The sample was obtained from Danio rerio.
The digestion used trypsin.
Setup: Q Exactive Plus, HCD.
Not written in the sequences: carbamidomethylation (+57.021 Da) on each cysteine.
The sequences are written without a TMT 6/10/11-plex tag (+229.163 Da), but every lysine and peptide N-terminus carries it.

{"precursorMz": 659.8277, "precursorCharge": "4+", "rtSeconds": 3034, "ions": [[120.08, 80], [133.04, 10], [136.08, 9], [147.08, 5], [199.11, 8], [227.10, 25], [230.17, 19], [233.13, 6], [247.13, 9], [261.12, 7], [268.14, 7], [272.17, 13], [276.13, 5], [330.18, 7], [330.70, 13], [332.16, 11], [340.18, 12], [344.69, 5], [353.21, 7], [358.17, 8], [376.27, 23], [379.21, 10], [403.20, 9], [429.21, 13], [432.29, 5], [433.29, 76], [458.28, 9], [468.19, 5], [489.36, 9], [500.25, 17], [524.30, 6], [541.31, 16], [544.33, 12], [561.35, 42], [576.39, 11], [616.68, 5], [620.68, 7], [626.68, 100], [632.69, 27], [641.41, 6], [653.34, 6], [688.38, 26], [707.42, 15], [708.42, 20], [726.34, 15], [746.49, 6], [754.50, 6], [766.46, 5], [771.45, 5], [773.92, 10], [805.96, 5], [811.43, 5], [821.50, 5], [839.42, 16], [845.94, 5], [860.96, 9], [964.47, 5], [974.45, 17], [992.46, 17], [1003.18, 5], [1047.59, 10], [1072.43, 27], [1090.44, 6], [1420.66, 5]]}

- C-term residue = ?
  K = lysine.

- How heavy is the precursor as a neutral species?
  The calculation (m/z − 1.00728) × 4 returns 2635.282 Da.

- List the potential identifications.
  1. LDT[+79.9663]FCGSPPYAAPELFQGK [98%]

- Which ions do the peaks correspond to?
  120.08: immonium F, 133.04: immonium C(cam), 136.08: immonium Y, 199.11: int PE-CO, 227.10: int PE, 230.17: intact tag, 233.13: int PY-CO, 261.12: int PY, 276.13: int FQ, 332.16: int PYA, 340.18: int PEL, 358.17: int PPY, 376.27: y1, 403.20: int PYAA, 429.21: int PPYA, 433.29: y2, 458.28: b2, 500.25: int PPYAA, 524.30: y7++, 541.31: b3-H3PO4, 544.33: y3-NH3, 561.35: y3, 688.38: b4-H3PO4, 708.42: y4, 773.92: y12++, 821.50: y5, 845.94: y14++, 992.46: b7-H3PO4, 1047.59: y7, 1072.43: b7-H2O, 1090.44: b7, 1420.66: b11-H3PO4

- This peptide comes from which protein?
  MAP/microtubule affinity-regulating kinase 3 (mark3b, A0A8M3AL25), residues 229 to 247 (not unique: other genes encoding it, 6).

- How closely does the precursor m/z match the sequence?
  Against the calculated m/z of 659.8273, the error is +0.7 ppm.

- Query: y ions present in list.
  y1, y2, y3, y4, y5, y7, y12 and y14.

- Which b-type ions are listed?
  b2 and b7.